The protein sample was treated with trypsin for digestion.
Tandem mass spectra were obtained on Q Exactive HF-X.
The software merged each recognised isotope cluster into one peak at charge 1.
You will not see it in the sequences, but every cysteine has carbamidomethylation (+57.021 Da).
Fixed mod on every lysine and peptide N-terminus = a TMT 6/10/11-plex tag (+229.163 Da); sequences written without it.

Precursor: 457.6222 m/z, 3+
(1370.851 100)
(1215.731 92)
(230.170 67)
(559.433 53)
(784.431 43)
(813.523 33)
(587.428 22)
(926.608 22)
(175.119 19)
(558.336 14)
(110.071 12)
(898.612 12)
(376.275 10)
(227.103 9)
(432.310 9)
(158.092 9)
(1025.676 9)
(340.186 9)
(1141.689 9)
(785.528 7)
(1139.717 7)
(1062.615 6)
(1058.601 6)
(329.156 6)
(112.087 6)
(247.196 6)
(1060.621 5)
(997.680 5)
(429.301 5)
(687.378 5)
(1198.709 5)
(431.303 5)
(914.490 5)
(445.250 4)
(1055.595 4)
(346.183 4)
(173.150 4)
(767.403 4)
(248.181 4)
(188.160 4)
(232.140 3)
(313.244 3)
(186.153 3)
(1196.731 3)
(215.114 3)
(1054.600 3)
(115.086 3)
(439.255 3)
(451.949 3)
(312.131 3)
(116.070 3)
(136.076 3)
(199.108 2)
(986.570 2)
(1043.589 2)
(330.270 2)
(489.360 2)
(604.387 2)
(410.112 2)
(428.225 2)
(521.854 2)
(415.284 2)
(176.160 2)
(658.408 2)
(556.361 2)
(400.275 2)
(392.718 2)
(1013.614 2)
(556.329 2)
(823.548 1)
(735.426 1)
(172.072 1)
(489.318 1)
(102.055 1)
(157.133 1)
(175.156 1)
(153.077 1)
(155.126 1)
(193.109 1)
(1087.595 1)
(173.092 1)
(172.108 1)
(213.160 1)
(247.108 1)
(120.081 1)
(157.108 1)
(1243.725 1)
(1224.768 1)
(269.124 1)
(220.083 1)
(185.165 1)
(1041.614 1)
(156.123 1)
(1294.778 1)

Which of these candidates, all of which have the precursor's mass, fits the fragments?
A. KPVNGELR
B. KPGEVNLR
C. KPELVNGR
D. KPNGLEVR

C, KPELVNGR. Looking at matched b and y ions, we get 6 for A, 6 for B, 14 for C and 6 for D.

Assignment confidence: very strong
Identified fragments: prec (1370.851), whole tag (230.170), a1 (559.433), y7 (784.431), b3 (813.523), b1 (587.428), b4 (926.608), y1 (175.119), y5 (558.336), a4 (898.612), y1-NH3 (158.092), b5 (1025.676), PEL internal (340.186), a3 (785.528), b6 (1139.717), y3-NH3 (329.156), imm(R-NH3) (112.087), a5 (997.680), y6 (687.378), y4 (445.250), y3 (346.183), y7-NH3 (767.403), y2 (232.140), b7 (1196.731), y2-NH3 (215.114), PELV internal (439.255), prec-NH3^3 (451.949), y4-NH3 (428.225), y7^2 (392.718), imm(E) (102.055), y1-H2O (157.108)